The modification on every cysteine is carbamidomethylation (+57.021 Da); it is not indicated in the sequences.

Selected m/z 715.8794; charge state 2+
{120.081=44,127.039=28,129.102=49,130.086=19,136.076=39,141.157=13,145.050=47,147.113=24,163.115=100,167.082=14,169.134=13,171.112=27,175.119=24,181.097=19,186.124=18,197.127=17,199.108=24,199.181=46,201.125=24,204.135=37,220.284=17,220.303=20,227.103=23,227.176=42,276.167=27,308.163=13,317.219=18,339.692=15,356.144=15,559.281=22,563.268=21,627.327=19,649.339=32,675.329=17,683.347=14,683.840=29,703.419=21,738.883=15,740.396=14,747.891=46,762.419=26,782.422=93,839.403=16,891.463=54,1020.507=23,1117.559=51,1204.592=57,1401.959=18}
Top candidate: ILSPEEIMLETR
Certainty: confident, 99%
Next best: none close
Modifications: none; Monoisotopic mass: 1429.7487 Da; Error: -3.1 ppm; Share of listed intensity explained: 37%; Backbone bonds with an ion: 8 of 11; Residues whose order the peaks leave open: M8-E10
Marked peaks: y1 175.119; a2 199.181; b2 227.176; y2 276.167; internal-PEE 356.144; y9^2 559.281; y5 649.339; y6 762.419; b7 782.422; y7 891.463; y8 1020.507; y9 1117.559; y10 1204.592

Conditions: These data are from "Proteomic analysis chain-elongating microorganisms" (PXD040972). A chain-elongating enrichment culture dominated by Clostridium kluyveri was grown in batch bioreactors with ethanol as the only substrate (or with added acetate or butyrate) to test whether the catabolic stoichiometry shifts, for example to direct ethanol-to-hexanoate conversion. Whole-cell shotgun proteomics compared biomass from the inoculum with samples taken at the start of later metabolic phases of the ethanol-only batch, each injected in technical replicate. Experimental condition: organism: Clostridium kluyveri-dominated enrichment culture; material: cell pellet; medium: mineral medium. Protein cleavage by trypsin. Acquisition: HCD on Q Exactive.